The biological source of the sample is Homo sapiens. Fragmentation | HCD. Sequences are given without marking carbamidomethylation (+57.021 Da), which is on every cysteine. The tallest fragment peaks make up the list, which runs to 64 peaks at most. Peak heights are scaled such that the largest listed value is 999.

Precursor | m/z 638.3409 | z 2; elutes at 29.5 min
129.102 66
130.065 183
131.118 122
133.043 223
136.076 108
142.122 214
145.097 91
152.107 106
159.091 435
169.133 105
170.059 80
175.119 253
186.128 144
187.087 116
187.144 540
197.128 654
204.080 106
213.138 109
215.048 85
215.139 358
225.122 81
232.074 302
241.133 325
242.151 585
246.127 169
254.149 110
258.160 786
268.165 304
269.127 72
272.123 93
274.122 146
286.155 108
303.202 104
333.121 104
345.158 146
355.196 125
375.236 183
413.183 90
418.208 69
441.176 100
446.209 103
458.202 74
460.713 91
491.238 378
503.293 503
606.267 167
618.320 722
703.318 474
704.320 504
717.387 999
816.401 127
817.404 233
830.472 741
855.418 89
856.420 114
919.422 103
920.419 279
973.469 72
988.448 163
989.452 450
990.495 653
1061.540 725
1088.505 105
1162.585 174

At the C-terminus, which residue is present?
Arginine, R.

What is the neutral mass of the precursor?
1274.667 Da, obtained as 2 × (m/z − 1.00728).

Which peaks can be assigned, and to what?
mz,ion
175.119,y1+
375.236,y3+
503.293,y4+
618.320,y5+
717.387,y6+
830.472,y7+
990.495,y8+
1061.540,y9+
1162.585,y10+
215.139,b2+
446.209,b4+
973.469,y8-NH3+
197.128,b2-H2O+
268.165,b3-H2O+
187.144,a2+
418.208,a4+
204.080,int(AC-CO)
232.074,int(AC)
246.127,int(CL-CO)
274.122,int(CL)
333.121,int(TAC)
345.158,int(ACL)
133.043,C(cam) immonium

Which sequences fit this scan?
LTACLVDQSLR [99%]

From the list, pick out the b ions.
b2 and b4.